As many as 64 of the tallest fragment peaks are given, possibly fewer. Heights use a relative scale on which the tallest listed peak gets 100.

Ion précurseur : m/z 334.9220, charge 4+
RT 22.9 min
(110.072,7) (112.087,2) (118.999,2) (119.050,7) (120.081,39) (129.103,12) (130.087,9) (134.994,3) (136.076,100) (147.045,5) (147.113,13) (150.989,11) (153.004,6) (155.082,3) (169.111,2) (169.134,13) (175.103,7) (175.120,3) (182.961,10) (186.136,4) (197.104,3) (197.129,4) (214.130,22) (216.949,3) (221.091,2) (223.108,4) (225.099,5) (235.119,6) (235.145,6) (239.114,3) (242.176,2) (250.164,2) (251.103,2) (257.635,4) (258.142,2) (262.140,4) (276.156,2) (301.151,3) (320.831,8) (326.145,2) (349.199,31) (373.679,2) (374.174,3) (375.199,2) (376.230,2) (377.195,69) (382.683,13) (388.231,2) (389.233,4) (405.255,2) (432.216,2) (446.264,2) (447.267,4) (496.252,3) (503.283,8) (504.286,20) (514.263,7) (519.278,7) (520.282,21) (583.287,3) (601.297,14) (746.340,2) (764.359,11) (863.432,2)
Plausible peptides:
- RGYPVYSHTEK (confidence 0.99)
Monoisotopic mass: 1335.6571 Da
Error: +1.3 ppm
Share of listed intensity explained: 66%
Cleavages seen: 9 of 10
Protein match: Glycine N-acyltransferase (Glyat, Q91XE0)
Location: 257-267
Protein's organism: Mus musculus
Stretches of unproven order: R1-G2
Peak identities:
immonium H: 110.072
immonium R-NH3: 112.087
y1-H2O: 129.103
y1-NH3: 130.087
immonium Y: 136.076
y1: 147.113
int PV-CO: 169.134
a2: 186.136
b2-NH3: 197.104
int PV: 197.129
b2: 214.130
int GY: 221.091
int YS-CO: 223.108
int SH: 225.099
int HT: 239.114
int YS: 251.103
y4²⁺: 257.635
y2-H2O: 258.142
y2: 276.156
y5²⁺: 301.151
b8³⁺: 320.831
int SHT: 326.145
a3: 349.199
y6-H2O²⁺: 373.679
y6-NH3²⁺: 374.174
b3: 377.195
y6²⁺: 382.683
y7²⁺: 432.216
y4-H2O: 496.252
y4: 514.263
y5-H2O: 583.287
y5: 601.297
y6: 764.359
y7: 863.432

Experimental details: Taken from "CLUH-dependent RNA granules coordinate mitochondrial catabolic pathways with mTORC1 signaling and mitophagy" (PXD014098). The sample material stems from Mus musculus. Sample details: material: primary hepatocytes; genotype: liver-specific Cluh knockout. Digestion protease: trypsin. MS/MS on Q Exactive, fragmentation by HCD.